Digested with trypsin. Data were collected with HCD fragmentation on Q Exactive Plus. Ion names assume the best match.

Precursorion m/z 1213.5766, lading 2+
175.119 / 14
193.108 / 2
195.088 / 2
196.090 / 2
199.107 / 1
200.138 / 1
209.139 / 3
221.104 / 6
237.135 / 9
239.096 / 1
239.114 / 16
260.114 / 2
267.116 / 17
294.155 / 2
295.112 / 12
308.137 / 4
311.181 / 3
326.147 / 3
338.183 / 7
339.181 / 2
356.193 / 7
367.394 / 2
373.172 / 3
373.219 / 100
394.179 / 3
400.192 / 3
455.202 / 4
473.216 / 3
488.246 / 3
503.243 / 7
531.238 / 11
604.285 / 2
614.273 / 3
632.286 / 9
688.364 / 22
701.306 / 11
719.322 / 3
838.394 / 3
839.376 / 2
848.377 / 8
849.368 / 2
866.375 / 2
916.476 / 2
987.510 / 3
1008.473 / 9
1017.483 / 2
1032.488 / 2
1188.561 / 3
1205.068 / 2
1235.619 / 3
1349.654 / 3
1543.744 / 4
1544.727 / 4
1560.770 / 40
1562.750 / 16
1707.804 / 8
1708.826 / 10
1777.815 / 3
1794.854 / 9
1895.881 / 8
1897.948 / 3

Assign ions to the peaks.
175.119,y1
199.107,internal-PT
209.139,internal-VH-CO
221.104,internal-HT-H2O
237.135,internal-VH
239.114,internal-HT
267.116,a2
295.112,b2
308.137,internal-HTS-H2O
326.147,internal-HTS
338.183,internal-VHT
356.193,y3-NH3
373.219,y3
394.179,b3
473.216,internal-HTSF
488.246,y4
503.243,a4
531.238,b4
614.273,b5-H2O
632.286,b5
688.364,y6
701.306,b6-H2O
719.322,b6
838.394,a7
848.377,b7-H2O
866.375,b7
916.476,y8
987.510,y9
1008.473,y18-NH3^2
1205.068,p-NH3^2
1235.619,y11
1349.654,y12
1543.744,y14-NH3
1560.770,y14
1707.804,y15
1777.815,y16-NH3
1794.854,y16
1895.881,y17

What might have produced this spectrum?
- MYVHTSFPNNTFALDLSDPTR, 0.99

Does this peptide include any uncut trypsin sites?
None.

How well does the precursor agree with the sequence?
Calc. m/z 1213.5759, error +0.6 ppm.